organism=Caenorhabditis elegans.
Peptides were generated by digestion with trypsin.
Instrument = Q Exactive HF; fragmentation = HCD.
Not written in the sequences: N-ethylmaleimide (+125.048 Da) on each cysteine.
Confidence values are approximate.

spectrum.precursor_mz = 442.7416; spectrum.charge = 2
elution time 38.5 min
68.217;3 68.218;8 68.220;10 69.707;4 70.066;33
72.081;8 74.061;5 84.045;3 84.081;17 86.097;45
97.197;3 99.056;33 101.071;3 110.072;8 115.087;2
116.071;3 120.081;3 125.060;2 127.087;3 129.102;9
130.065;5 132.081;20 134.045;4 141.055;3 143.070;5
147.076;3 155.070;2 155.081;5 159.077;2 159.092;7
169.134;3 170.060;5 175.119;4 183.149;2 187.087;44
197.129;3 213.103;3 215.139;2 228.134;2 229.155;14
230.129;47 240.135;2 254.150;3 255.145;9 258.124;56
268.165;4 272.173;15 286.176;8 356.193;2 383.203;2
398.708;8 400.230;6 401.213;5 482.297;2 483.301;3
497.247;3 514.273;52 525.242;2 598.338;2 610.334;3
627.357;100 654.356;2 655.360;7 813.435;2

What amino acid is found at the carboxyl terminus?
R, arginine.

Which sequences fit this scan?
AWINQPR (99%)

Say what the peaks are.
y1 (175.119) | y2 (272.173) | y3 (400.230) | y4 (514.273) | y5 (627.357) | y6 (813.435) | b2 (258.124) | y2-17 (255.145) | y3-17 (383.203) | y4-17 (497.247) | y5-17 (610.334) | y6-17^2+ (398.708) | a2 (230.129) | internal-IN (228.134) | internal-INQ (356.193) | Imm-P (70.066) | Imm-Q-17 (84.045) | Imm-L/I (86.097) | Imm-Q (101.071) | Imm-W (159.092)

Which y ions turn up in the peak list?
y1, y2, y3, y4, y5 and y6.

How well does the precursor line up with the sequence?
The calculated m/z comes out at 442.7405, for an error of +2.5 ppm.

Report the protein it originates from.
Peroxiredoxin prdx-2 (prdx-2, A0A0K3AUJ9), residues 89 to 95.